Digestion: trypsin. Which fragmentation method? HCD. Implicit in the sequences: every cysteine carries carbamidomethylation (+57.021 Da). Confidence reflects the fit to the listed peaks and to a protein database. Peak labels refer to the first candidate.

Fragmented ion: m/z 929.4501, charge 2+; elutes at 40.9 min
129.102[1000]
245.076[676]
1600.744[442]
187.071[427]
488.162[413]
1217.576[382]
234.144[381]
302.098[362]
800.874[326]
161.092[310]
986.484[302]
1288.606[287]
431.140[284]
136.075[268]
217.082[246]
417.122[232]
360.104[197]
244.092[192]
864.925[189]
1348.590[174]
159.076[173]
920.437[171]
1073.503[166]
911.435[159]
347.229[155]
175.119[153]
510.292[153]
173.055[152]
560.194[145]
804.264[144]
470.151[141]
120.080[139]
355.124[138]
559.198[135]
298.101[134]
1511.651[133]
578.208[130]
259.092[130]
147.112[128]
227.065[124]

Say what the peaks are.
147.112 y1, 234.144 y2, 347.229 y3, 510.292 y4, 986.484 y8, 1073.503 y9, 1217.576 y11, 1288.606 y12, 1600.744 y15, 800.874 y15 2+, 864.925 y16 2+, 1348.590 b13, 1511.651 b14, 129.102 y1-H2O, 920.437 p-H2O 2+, 136.075 imm(Y)

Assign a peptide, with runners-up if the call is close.
1. [Acetyl]-SKPSQAGSSPYSEYISK (confidence 0.99)

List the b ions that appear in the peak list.
b13 and b14.